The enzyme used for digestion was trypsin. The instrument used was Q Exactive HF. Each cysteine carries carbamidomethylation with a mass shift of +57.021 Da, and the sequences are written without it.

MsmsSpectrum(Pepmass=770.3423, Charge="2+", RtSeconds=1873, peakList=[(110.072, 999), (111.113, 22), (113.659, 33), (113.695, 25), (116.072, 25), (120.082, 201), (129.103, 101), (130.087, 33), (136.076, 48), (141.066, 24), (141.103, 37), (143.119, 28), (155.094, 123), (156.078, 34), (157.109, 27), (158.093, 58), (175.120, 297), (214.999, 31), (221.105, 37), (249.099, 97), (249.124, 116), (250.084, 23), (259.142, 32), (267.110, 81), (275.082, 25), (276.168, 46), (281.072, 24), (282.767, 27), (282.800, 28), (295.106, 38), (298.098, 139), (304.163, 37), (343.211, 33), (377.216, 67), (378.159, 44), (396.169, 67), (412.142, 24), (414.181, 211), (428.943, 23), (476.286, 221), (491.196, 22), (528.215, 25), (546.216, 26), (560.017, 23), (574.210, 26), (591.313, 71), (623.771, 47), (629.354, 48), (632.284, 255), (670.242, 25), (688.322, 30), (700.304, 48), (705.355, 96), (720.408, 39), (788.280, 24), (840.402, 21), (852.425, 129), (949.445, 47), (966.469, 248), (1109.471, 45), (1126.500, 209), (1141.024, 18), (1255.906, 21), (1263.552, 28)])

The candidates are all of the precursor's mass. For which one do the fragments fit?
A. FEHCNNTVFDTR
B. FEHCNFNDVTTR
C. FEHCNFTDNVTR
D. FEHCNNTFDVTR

It's B: FEHCNFNDVTTR. Count the b and y ions that match: 9 for A, 13 for B, 10 for C and 9 for D.

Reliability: 0.99
Peak assignments:
Imm-H	110.072
Imm-F	120.082
y1-H2O	157.109
y1-NH3	158.093
y1	175.120
internal EH-H2O	249.099
a2	249.124
y2-NH3	259.142
internal EH	267.110
internal CN	275.082
y2	276.168
internal HC	298.098
y3	377.216
b3-H2O	396.169
internal HCN	412.142
b3	414.181
y4	476.286
a4	546.216
b4	574.210
y5	591.313
y10-NH3 2+	623.771
y10 2+	632.284
b5-H2O	670.242
y6	705.355
y7	852.425
y8-NH3	949.445
y8	966.469
y9-NH3	1109.471
y9	1126.500
y10	1263.552